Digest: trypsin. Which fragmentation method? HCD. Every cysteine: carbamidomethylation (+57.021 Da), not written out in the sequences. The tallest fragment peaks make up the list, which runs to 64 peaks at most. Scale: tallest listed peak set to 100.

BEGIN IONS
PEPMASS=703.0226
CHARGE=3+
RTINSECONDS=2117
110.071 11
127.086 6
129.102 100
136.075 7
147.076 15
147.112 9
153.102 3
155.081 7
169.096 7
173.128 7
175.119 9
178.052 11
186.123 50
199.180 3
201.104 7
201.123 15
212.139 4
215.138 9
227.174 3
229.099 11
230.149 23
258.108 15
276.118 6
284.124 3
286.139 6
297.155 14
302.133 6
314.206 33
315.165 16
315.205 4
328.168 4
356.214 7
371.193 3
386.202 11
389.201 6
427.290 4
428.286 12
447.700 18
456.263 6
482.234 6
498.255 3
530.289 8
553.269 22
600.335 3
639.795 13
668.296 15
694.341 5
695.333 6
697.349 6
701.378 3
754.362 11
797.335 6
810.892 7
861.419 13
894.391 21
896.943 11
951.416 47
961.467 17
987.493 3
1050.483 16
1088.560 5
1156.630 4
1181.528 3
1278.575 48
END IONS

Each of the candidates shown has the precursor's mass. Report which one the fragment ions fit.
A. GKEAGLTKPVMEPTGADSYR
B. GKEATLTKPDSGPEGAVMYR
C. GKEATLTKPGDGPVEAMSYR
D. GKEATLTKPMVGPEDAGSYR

Choice D (GKEATLTKPMVGPEDAGSYR).

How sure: 99%
Fragment annotation: GP-CO internal at 127.086, Imm-Y at 136.075, GP internal at 155.081, b2-NH3 at 169.096, y1 at 175.119, b2 at 186.123, PM-CO internal at 201.104, TK-H2O internal at 212.139, TL internal at 215.138, PM internal at 229.099, TK internal at 230.149, GPE internal at 284.124, b3-H2O at 297.155, EAT internal at 302.133, b3 at 315.165, PMV internal at 328.168, b4 at 386.202, y8++ at 447.700, KPMV internal at 456.263, y4 at 482.234, y5 at 553.269, b6 at 600.335, y12++ at 639.795, y6 at 668.296, y13-NH3++ at 695.333, precursor-NH3+++ at 697.349, b7 at 701.378, y14++ at 754.362, y7 at 797.335, y15++ at 810.892, y16++ at 861.419, y8 at 894.391, y17++ at 896.943, y9 at 951.416, y18++ at 961.467, y10 at 1050.483, b11 at 1156.630, y11 at 1181.528, y12 at 1278.575